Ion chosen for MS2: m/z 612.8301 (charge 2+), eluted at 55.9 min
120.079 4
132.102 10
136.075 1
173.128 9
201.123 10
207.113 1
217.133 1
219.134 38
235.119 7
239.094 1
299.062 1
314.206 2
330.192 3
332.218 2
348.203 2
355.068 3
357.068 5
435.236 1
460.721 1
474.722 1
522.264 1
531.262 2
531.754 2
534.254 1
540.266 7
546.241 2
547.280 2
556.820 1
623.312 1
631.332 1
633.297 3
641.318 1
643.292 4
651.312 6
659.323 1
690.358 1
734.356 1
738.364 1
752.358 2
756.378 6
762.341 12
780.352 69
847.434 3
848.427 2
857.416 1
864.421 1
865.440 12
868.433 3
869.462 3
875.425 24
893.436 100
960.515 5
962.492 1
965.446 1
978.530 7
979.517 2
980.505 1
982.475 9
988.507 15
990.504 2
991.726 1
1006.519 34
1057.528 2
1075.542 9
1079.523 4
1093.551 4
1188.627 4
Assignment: HPISSEELLSL
Posterior probability: 0.99
Alternatives: -
PTMs: none | Precursor error: +4.8 ppm | Species: Homo sapiens | Neutral mass: 1223.646 Da
Peak assignments: 893.436 = b8, 780.352 = b7, 219.134 = y2, 1006.519 = b9, 875.425 = b8-H2O, 988.507 = b9-H2O, 762.341 = b7-H2O, 865.440 = a8, 132.102 = y1, 201.123 = y2-H2O, 1075.542 = b10-H2O, 235.119 = b2, 978.530 = a9, 651.312 = b6, 1093.551 = b10, 643.292 = int PISSEE, 330.192 = b3-H2O, 633.297 = b6-H2O, 314.206 = y3-H2O, 348.203 = b3, 547.280 = b10^2, 752.358 = a7, 332.218 = y3, 435.236 = b4, 522.264 = b5, 623.312 = a6

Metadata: Taxonomy: Homo sapiens. Recorded for this sample: strain: C1R.B*07:02; material: B-lymphoblastoid cells; genotype: transfected with HLA-B*07:02; treatment: uninfected; extract: HLA class I peptides immunopurified with W6/32 antibody; fraction: pool 5. Protease treatment was omitted before the peptides were measured. For these measurements the instrument was Q Exactive.